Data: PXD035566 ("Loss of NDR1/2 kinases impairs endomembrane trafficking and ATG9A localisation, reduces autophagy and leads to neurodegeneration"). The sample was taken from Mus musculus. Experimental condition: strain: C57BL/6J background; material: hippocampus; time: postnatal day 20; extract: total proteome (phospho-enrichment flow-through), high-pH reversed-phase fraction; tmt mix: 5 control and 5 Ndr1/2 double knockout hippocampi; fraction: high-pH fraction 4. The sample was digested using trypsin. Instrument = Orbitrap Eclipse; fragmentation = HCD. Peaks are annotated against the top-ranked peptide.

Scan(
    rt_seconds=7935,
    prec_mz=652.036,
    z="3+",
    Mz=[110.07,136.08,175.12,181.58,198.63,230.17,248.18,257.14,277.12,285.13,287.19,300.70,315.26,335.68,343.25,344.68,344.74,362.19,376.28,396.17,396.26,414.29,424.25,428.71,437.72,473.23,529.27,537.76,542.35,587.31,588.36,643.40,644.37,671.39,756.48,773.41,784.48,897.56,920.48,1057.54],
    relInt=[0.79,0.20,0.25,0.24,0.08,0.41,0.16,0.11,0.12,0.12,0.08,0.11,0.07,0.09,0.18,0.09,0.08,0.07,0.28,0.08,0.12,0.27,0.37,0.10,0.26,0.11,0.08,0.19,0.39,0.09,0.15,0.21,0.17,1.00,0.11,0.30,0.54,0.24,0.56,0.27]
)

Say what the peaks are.
y1 (175.12); y5 (644.37); y6 (773.41); y7 (920.48); y8 (1057.54); y8²⁺ (529.27); b1 (343.25); b2 (414.29); b3 (542.35); b4 (671.39); b5 (784.48); b6 (897.56); y4-H2O²⁺ (257.14); a1 (315.26); a4 (643.40); a5 (756.48); int. FE (277.12); int. HF (285.13); imm(H) (110.07); intact tag (230.17)

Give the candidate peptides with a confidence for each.
[TMT6plex]-LAQELIHFELQVER
Probability correct: 99%

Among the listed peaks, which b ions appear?
b1, b2, b3, b4, b5 and b6.